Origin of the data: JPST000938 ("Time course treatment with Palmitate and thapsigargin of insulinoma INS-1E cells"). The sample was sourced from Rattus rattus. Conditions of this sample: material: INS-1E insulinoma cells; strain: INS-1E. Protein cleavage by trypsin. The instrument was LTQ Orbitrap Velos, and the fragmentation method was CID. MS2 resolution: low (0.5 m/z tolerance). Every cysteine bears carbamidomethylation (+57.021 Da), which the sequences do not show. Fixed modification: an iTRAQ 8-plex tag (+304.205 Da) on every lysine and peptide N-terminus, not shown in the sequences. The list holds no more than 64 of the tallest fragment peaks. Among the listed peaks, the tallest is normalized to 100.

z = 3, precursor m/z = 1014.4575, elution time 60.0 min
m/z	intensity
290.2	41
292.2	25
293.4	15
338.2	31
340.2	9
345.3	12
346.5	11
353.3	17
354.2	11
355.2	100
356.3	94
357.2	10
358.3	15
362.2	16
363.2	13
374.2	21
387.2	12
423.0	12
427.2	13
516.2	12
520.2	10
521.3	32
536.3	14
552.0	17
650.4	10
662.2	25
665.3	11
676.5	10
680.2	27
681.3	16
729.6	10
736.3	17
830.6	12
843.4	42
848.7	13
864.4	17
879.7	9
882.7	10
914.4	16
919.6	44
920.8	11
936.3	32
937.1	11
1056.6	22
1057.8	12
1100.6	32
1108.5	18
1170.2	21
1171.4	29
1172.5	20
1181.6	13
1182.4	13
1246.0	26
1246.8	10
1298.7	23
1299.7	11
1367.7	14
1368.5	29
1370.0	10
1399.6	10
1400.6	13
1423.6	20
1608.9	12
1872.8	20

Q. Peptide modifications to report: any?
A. Modifications to report: none.

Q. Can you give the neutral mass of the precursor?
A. 3040.351 Da, which is the difference m/z − 1.00728 multiplied by 3.

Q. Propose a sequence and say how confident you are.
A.
1) TDRLEHLESQELDEQAYQEDEC: 0.99

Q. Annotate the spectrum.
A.
y2-H2O+	290.2
y3+	423.0
b2+	521.3
y5-H2O+	662.2
y5+	680.2
y5+ iso1	681.3
y6+	843.4
y21+++	879.7
y7+	914.4
b5+	919.6
b5+ iso1	920.8
b13++	936.3
b6+	1056.6
b6+ iso1	1057.8
y9+	1171.4
y9+ iso1	1172.5
b17++	1181.6
b18++	1246.0
b8+	1298.7
b8+ iso1	1299.7
b20++ or b9-H2O+	1367.7
y11+	1399.6
y15+	1872.8